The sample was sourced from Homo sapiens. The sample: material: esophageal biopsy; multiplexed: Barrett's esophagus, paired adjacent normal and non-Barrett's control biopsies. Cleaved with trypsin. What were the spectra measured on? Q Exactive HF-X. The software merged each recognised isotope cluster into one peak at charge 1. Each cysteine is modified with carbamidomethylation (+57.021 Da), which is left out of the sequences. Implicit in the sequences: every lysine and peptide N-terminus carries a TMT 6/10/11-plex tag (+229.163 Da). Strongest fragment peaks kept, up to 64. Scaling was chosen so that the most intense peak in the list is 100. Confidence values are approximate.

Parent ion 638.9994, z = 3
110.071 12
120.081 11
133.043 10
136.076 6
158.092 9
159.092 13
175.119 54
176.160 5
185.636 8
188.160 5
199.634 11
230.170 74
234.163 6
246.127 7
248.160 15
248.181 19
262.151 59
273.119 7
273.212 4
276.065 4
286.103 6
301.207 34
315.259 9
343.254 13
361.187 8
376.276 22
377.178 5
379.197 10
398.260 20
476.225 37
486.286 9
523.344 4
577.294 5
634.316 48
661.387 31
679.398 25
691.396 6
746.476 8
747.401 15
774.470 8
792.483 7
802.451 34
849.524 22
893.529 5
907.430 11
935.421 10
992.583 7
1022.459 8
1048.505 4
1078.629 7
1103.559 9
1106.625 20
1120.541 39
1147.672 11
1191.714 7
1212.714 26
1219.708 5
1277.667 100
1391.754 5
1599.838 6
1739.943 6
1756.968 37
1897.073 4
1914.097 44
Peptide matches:
#1 APPPSLTDCIGTVDSR (prob. 99%)
PTMs: only the fixed ones; Chemical formula: C78[13C]4H136N21[15N]O28S; Theoretical neutral mass: 1913.9720 Da; Explained intensity: 40%; Bond coverage: 12 of 15; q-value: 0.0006; Protein: Charged multivesicular body protein 5 (CHMP5, Q9NZZ3); Taxon: Homo sapiens
Labelled peaks: 230.170 [cleaved tag], 262.151 [y2], 175.119 [y1], 634.316 [y6], 301.207 [b1], 661.387 [b5-H2O], 679.398 [b5], 398.260 [b2], 747.401 [y7], 907.430 [y8], 379.197 [int PPPS], 133.043 [immonium C(cam)], 158.092 [y1-NH3], 1022.459 [y9], 774.470 [b6-H2O], 792.483 [b6], 377.178 [y3], 893.529 [b7], 577.294 [y5], 273.212 [a1]